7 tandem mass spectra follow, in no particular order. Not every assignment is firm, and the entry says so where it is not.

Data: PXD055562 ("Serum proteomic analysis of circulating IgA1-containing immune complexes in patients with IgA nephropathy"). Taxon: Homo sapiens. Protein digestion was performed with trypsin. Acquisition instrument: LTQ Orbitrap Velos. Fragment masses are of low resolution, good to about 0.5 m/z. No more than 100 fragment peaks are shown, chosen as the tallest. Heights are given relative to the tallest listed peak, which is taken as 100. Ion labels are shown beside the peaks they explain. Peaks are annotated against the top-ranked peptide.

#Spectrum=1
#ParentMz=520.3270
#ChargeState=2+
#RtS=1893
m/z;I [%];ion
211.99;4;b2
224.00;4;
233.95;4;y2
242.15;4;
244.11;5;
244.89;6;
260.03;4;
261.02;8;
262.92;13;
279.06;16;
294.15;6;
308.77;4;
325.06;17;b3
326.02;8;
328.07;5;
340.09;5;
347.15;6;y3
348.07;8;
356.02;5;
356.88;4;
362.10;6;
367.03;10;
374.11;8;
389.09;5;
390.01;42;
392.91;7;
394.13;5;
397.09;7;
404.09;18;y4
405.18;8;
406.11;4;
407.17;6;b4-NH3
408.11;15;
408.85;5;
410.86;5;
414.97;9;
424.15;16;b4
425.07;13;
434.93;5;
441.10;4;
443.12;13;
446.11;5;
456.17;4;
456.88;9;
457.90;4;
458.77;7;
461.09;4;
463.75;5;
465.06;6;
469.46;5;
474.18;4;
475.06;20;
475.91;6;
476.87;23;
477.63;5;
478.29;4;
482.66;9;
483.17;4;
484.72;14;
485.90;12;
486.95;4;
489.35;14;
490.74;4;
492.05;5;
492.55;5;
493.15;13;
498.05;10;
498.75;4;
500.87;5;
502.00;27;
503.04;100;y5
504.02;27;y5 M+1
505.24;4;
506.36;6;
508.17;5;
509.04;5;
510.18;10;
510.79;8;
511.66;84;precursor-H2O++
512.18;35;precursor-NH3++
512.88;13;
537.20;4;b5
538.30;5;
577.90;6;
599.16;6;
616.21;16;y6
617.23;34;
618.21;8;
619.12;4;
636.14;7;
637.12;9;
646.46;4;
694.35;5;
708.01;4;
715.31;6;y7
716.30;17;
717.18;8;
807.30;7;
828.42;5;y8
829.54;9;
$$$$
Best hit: NPLVIVGLSK
ID confidence: 0.99
PTMs: none | Explained intensity: 33%

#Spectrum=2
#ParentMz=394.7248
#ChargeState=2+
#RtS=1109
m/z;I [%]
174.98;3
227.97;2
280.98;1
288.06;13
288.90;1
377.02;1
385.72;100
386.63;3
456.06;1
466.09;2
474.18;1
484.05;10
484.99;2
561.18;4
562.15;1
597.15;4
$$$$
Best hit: none found

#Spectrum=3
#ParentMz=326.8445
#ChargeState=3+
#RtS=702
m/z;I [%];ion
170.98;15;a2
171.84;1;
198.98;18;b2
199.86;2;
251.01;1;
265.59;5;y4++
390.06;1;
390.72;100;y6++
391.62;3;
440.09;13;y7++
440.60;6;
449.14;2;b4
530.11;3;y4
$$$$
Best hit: VVLHPNYH
ID confidence: 0.75

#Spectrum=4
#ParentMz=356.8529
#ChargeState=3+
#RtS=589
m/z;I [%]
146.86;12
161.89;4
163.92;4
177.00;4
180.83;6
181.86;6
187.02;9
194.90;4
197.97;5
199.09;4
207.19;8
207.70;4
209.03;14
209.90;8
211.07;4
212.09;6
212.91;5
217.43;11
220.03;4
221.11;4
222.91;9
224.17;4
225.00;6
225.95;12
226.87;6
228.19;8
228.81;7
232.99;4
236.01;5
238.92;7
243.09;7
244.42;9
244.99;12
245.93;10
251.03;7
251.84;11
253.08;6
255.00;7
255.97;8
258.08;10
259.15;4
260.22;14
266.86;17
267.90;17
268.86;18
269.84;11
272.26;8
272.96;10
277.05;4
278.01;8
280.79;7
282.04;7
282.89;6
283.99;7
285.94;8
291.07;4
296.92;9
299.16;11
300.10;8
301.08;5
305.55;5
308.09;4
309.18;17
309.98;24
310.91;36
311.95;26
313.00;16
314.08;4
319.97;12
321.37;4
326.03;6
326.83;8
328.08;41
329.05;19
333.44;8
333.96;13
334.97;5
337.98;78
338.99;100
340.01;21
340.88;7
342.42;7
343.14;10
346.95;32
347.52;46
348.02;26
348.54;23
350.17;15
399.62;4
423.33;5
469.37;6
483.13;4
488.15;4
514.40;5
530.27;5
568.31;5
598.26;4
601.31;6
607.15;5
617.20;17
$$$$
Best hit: no confident match

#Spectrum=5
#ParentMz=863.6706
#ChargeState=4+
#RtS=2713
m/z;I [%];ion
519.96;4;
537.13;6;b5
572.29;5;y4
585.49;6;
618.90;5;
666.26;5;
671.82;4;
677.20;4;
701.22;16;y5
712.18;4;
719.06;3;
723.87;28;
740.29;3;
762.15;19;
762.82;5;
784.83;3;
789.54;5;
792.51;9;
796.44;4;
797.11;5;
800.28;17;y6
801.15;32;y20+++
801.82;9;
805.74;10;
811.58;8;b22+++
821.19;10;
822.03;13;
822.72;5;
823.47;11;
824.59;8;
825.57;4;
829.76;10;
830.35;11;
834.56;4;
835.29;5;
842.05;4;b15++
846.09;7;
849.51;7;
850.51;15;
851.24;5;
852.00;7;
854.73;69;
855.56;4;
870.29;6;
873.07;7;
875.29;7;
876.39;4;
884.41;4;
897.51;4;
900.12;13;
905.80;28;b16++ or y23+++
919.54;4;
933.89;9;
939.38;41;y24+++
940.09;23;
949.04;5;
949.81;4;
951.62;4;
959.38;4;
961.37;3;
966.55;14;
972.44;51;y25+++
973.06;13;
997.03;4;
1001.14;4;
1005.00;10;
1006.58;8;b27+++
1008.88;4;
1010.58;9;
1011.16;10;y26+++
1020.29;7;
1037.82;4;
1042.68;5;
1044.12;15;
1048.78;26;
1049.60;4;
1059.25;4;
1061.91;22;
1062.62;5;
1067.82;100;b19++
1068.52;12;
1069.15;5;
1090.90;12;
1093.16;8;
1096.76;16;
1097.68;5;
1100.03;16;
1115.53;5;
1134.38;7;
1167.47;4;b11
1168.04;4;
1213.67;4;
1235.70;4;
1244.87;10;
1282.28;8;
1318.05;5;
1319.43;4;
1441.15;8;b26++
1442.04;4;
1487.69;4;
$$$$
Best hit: YSGNDVTDISDDRFPKPPEIANGYVEHLFR
ID confidence: 0.99
PTMs: none | Explained intensity: 32%

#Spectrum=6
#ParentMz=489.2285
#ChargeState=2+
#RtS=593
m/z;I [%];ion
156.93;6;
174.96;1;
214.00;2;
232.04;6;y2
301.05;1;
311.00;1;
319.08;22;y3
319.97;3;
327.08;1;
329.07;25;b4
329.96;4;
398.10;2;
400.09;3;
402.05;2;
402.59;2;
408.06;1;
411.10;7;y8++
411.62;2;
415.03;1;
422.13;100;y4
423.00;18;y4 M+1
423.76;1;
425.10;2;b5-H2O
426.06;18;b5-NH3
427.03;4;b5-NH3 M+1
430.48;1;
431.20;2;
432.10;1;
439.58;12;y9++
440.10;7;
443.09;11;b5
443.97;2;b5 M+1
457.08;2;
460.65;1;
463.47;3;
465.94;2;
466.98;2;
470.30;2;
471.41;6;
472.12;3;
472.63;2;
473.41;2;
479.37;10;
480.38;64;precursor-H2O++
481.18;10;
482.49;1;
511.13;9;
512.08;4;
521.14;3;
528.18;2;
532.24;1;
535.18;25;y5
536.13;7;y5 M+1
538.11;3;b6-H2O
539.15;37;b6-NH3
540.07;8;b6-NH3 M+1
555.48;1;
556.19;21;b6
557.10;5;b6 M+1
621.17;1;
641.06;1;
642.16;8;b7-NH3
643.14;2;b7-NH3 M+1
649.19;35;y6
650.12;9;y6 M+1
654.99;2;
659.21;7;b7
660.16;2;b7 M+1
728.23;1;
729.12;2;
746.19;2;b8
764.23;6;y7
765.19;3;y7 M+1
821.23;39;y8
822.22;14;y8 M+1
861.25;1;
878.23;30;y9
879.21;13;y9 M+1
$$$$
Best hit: VGGDNLCSGR
ID confidence: 0.99
PTMs: none | Explained intensity: 83%

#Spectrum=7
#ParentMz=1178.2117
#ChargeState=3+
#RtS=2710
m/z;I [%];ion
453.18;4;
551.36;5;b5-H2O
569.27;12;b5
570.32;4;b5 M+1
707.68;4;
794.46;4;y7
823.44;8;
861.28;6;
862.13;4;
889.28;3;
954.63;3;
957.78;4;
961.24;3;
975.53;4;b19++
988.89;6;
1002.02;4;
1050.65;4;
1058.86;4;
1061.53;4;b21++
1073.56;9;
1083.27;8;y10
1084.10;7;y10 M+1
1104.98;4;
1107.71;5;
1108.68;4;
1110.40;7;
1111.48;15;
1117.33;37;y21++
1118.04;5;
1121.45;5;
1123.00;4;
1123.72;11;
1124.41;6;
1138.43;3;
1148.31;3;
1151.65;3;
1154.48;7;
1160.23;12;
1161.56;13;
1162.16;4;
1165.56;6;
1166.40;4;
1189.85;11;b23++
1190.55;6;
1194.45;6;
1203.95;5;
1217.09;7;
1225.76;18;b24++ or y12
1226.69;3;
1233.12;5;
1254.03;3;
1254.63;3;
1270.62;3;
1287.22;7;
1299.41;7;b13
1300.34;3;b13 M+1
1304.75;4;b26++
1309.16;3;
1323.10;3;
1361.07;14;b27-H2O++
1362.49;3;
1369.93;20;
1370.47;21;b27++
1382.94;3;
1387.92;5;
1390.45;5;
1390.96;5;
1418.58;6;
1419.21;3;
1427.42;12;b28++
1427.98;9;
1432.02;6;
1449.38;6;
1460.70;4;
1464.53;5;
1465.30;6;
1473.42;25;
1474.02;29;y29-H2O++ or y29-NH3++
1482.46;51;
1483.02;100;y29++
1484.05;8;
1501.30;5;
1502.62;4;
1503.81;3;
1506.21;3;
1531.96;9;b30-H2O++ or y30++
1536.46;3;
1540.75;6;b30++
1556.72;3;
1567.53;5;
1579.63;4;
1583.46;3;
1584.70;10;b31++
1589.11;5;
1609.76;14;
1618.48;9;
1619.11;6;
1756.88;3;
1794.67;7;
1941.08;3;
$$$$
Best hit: VQQNVPSGTDTGDPQSKPLGDWAAGTMDPESSIF
ID confidence: 0.99
PTMs: none | Explained intensity: 40%